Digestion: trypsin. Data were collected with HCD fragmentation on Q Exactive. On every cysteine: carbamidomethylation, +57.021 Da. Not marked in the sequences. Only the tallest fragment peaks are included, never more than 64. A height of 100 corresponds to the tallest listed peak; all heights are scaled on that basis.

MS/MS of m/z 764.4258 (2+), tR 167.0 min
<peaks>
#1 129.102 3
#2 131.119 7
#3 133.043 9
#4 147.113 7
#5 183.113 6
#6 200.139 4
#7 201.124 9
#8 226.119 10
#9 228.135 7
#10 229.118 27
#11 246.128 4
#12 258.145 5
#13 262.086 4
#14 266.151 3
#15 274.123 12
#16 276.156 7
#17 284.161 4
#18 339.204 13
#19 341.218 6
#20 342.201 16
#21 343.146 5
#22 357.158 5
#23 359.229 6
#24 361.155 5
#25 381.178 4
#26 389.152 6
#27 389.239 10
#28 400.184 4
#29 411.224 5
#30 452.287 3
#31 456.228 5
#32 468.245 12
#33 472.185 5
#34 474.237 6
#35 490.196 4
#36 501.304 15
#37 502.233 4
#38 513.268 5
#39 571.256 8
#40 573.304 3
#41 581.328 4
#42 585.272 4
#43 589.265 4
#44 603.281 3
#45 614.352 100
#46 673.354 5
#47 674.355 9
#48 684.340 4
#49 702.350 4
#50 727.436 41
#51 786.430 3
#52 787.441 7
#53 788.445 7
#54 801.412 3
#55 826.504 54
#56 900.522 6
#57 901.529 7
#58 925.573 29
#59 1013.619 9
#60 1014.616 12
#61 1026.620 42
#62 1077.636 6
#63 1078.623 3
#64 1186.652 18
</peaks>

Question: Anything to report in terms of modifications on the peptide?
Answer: No, nothing to report.

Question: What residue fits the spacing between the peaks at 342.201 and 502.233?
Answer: The interval measures 160.032 and matches cysteine (C) with carbamidomethylation, residue mass 160.031.

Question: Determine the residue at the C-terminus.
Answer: The residue is lysine (K).

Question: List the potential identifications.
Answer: {"LDLCTVVLPQIEK": "high, 99%"}

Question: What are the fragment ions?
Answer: 147.11 -> y1, 276.16 -> y2, 389.24 -> y3, 614.35 -> y5, 727.44 -> y6, 826.50 -> y7, 925.57 -> y8, 1026.62 -> y9, 1186.65 -> y10, 229.12 -> b2, 342.20 -> b3, 502.23 -> b4, 603.28 -> b5, 702.35 -> b6, 801.41 -> b7, 129.10 -> y1-H2O, 258.15 -> y2-H2O, 585.27 -> b5-H2O, 684.34 -> b6-H2O, 201.12 -> a2, 474.24 -> a4, 674.36 -> a6, 226.12 -> int PQ, 246.13 -> int LC-CO, 262.09 -> int CT, 274.12 -> int LC, 339.20 -> int LPQ, 343.15 -> int CTV-H2O, 361.16 -> int CTV, 389.15 -> int DLC, 452.29 -> int LPQI, 468.25 -> int PQIE, 490.20 -> int DLCT, 133.04 -> immonium C(cam)
Apparently also in the isolation window: GDINILLIGDPSVAK, 2+, precursor 762.93. Ions: 400.18 -> b4, 501.30 -> y5, 513.27 -> b5, 673.35 -> y7